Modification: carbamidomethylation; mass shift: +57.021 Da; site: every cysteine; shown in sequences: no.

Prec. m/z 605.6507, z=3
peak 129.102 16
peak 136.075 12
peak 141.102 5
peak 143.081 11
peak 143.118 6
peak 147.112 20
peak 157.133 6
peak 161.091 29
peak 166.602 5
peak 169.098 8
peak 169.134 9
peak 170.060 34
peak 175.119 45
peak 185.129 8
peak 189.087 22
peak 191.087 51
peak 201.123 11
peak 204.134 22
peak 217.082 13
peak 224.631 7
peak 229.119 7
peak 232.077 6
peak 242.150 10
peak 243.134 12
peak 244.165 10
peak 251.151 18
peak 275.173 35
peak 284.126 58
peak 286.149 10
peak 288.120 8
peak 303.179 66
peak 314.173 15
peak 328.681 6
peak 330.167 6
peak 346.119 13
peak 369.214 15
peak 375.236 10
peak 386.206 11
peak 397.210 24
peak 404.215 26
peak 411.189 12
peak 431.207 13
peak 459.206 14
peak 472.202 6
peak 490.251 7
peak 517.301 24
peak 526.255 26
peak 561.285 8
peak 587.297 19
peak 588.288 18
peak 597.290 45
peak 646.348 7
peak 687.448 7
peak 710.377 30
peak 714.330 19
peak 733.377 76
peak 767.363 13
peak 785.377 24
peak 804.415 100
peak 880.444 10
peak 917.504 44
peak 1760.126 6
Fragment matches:
804.415  y8
733.377  y7
284.126  internal PAD
597.290  internal PADIEA
917.504  y9
275.173  y3
161.091  a2
404.215  y4
526.255  internal PADIE
517.301  y5
785.377  b8
397.210  internal PADI
204.134  y2
189.087  b2
147.112  y1
714.330  b7
129.102  y1-H2O
314.173  internal IEA
767.363  b8-H2O
386.206  y4-H2O
880.444  b9-H2O
288.120  internal ASE
646.348  y6
472.202  b5
330.167  internal SEI
Peptide: TSPADIEALLASEIEAGK - 0.99
Modified residues: none | Bonds covered: 13 of 17 | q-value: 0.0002 | From protein: Elongation factor Ts (tsf, A0ABY3YYW5) | Location: 105-122 | Organism: Streptomyces rimosus | Neutral mass: 1813.930 Da | Residues the ladder does not order: T1-S2, P3-D5, I6-E7

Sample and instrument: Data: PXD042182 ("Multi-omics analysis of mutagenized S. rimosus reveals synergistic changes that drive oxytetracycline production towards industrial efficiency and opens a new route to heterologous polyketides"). Species: Streptomyces rimosus subsp. rimosus. Sample conditions: material: cells. The sample was digested using trypsin. MS used: Q Exactive HF. The software merged each recognised isotope cluster into one peak at charge 1.